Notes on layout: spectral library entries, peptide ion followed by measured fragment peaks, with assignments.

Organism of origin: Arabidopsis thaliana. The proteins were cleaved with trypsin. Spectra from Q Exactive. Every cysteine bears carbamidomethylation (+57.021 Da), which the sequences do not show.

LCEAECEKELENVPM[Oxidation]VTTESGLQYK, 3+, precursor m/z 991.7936
129.103 16 y1-H2O
130.087 5 y1-NH3
131.119 24
136.077 9 Imm-Y
147.113 11 y1
153.103 15
175.120 5
181.098 18
183.114 5
186.125 5
244.094 5 internal EN
245.097 79 internal PM[Oxidation]
246.128 12 a2
257.096 9
274.124 38 b2
290.082 15 internal CE
310.178 19 y2
312.157 11
344.165 33 internal VPM[Oxidation]
361.118 17 internal CEA
403.168 23 b3
421.210 10 y3-NH3
438.236 12 y3
445.214 11 internal PM[Oxidation]VT
474.204 16 b4
490.162 11 internal CEAE
575.240 13 b9++
603.245 10 b5
608.341 14 y5
614.313 6
653.341 15 y12-CH4SO++
653.846 18 y12-CH4SO++ isotope
676.326 5 y12-H2O++
685.341 100 y12++
695.377 29 y6
713.385 6
747.312 5
753.318 14 b12++
789.353 5
802.849 10 b13++
803.347 13 b13++ isotope
824.422 23 y7
892.322 5 b7
903.386 5
925.463 36 y8
975.476 11
996.516 8
1026.514 75 y9
1103.482 8
1125.584 59 y10
1131.469 5 b19-NH3++
1149.469 21 b9
1208.610 10
1232.523 12
1262.551 16 b10
1272.592 11
1305.675 92 y12-CH4SO
1369.673 97 y12
1372.656 8
1391.574 14 b11
1398.657 4
1505.624 15 b12
1587.668 10 b13-NH3
1604.694 30 b13
Probability: 99%

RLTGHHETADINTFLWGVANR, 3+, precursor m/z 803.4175
120.082 16 Imm-F
129.103 14
147.114 5
175.120 13 y1
343.175 5 y3-NH3
351.694 8 b6++
360.199 7 y3
416.215 26 b7++
444.731 4
457.735 16 b8-H2O++
459.273 7 y4
466.740 8 b8++
493.758 5
502.261 6 b9++
516.294 45 y5
537.330 5 a5
550.769 12 b10-H2O++
559.775 100 b10++
565.325 45 b5
616.315 16 b11++
653.506 5
673.337 36 b12++
674.351 6
702.373 79 b6
706.340 5
714.861 36 b13-H2O++
723.862 7 b13++
788.393 7 b14-H2O++
797.396 7 b14++
798.422 5 y7-NH3
815.458 34 y7
831.431 6 b7
854.435 7
962.523 28 y8
1003.490 8 b9
1063.574 23 y9
1064.563 7
1118.526 5 b10
1119.533 7 b10 isotope
1177.623 31 y10
1290.693 7 y11
1405.708 5 y12
1577.807 6 y14
1706.810 6
Probability: 99%

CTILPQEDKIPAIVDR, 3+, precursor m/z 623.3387
120.081 8
125.071 5
129.103 22
133.044 11 a1
136.076 6
143.082 3
147.113 3
153.066 5
159.092 5
169.097 3 internal PA
171.077 12
175.120 22 y1
183.112 3
187.144 3 internal TI-CO
189.070 11
190.054 6
198.124 3 internal PQ-CO
199.108 8
199.181 5
201.124 3
215.140 6 internal TI
226.119 23 internal PQ
227.103 3
234.091 19 a2
244.076 24 b2-H2O
244.131 3 internal DK
262.087 25 b2
335.698 11 y6++
355.163 22 internal PQE
357.160 27 b3-H2O
375.172 19 b3
389.216 6 y3
470.189 17 internal PQED
502.298 7 y4
515.243 3
520.308 9
523.231 8
549.274 3
573.335 9 y5
598.285 22 internal PQEDK
633.347 3 y11-H2O++
633.848 5 y11-NH3++
642.352 4 y11++
669.403 8
670.391 100 y6
673.361 7
683.366 3
690.881 51 y12++
693.364 14
694.356 6
711.368 16 internal PQEDKI
747.423 13 y13++
751.341 10
783.475 15 y7
792.350 7
824.457 5
850.412 19
905.442 9
911.564 11 y8
1018.507 3
1026.593 7 y9
1155.642 17 y10
1380.748 3 y12
1381.759 3 y12 isotope
Probability: 99%